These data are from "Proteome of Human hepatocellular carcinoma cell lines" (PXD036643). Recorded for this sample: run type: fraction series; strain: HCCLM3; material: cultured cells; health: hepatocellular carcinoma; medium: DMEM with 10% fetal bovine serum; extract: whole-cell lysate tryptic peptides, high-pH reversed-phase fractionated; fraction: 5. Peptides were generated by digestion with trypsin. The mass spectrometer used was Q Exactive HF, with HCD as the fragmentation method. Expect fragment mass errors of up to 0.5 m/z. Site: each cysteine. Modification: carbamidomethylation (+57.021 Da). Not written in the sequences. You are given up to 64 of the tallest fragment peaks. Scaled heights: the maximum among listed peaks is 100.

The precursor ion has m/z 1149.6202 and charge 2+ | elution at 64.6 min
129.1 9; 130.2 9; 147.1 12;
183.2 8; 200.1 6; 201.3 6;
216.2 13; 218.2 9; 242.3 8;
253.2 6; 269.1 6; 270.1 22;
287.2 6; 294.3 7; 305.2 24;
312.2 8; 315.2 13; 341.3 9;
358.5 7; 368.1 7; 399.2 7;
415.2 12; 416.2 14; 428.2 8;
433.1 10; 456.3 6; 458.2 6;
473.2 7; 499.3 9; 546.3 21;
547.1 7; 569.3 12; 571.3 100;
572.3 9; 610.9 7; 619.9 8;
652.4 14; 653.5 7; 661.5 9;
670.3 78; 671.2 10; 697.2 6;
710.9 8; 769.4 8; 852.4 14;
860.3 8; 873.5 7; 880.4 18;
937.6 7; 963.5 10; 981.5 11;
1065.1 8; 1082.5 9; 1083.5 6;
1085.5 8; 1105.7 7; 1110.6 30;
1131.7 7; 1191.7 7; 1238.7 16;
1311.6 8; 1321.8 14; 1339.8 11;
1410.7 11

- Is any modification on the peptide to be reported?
  The answer is no.

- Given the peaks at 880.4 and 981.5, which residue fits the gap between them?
  The distance between the peaks is 101.1, which fits the residue mass of threonine (T), 101.0.

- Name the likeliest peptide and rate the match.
  LRGEDVPLTEQTVSQVLQSAK (0.99)

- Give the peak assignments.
  y(1) 147.1; y(2) 218.2; y(3) 305.2; y(5) 546.3; b(2) 270.1; b(4) 456.3; b(5) 571.3; b(6) 670.3; b(8) 880.4; b(9) 981.5; b(10) 1110.6; b(11) 1238.7; b(11)^2 619.9; b(12) 1339.8; y(1)-H2O 129.1; y(1)-NH3 130.2; y(2)-H2O 200.1; y(3)-H2O 287.2; y(4)-H2O 415.2; y(4)-NH3 416.2; b(2)-NH3 253.2; b(6)-H2O 652.4; b(9)-H2O 963.5; a(2) 242.3; a(4) 428.2; a(12) 1311.6; a(13) 1410.7; b(5) 13C 572.3; b(6)-H2O 13C 653.5; b(6) 13C 671.2